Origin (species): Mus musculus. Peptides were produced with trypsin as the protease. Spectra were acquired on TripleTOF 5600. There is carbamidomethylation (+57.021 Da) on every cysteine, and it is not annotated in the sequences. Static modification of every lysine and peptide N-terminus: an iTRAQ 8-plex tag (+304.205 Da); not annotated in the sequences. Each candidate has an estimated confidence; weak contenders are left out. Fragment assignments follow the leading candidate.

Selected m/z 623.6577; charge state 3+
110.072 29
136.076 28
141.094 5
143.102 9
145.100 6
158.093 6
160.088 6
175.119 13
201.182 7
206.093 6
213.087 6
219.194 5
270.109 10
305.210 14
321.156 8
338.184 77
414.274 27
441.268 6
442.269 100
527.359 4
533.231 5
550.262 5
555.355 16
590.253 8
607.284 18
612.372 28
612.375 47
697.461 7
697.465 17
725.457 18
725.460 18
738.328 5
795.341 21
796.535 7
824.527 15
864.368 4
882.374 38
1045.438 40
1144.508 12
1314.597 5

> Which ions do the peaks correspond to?
442.269 (b1); 338.184 (y2); 612.375 (b3); 1045.438 (y9); 882.374 (y8); 110.072 (immonium H); 136.076 (immonium Y); 414.274 (a1); 795.341 (y7); 725.460 (b4); 607.284 (y5); 697.465 (a4); 555.355 (b2); 824.527 (b5); 305.210 (whole tag); 175.119 (y1); 1144.508 (y10); 270.109 (internal-GPD); 321.156 (y2-17); 590.253 (y5-17); 796.535 (a5); 158.093 (y1-17); 213.087 (internal-PD); 533.231 (y4-17); 550.262 (y4); 738.328 (y6); 864.368 (y8-18); 527.359 (a2)

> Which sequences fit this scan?
1. HIGLVYSGMGPDYR (99%)

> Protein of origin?
Proteasome subunit alpha type-2 (Psma2, P49722), residues 71 to 84.

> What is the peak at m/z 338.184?
The peak at m/z 338.184 belongs to y2, i.e. the last 2 residues (YR), charge 1+.